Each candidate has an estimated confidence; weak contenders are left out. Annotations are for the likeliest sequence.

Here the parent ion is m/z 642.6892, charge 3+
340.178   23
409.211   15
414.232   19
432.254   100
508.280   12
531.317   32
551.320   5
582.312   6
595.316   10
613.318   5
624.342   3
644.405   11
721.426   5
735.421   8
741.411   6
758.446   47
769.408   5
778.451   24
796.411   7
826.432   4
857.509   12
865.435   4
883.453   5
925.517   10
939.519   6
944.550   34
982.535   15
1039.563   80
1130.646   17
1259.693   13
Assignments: y(4)+ = 432.254, y(5)+ +V = 531.317, y(6)+ +L = 644.405, y(7)+ +N = 758.446, y(8)+ +V = 857.509, y(9)+ +S = 944.550, y(11)+ +SV = 1130.646, y(12)+ +E = 1259.693, y(14)++ +PL = 735.421, b(7)+ = 796.411, b(8)+ +S = 883.453, b(9)+ +V = 982.535, y(4)-H2O+ = 414.232, y(7)-NH3+ = 741.411, b(8)-H2O+ = 865.435
Match: DVIEPLESVSVNLVPTSK
Posterior probability: 0.99
Other candidates: none close
PTMs: none
Precursor error: +5.2 ppm
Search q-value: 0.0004
Residues whose order the peaks leave open: D1-E4, P5-L6, P15-K18

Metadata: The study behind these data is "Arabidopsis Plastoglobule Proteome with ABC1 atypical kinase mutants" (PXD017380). Sample organism: Arabidopsis thaliana. Sample details: strain: Col-0; time: 2.5 weeks growth; medium: soil, 16 hour photoperiod. The digest was prepared with trypsin. Acquisition instrument: Q Exactive.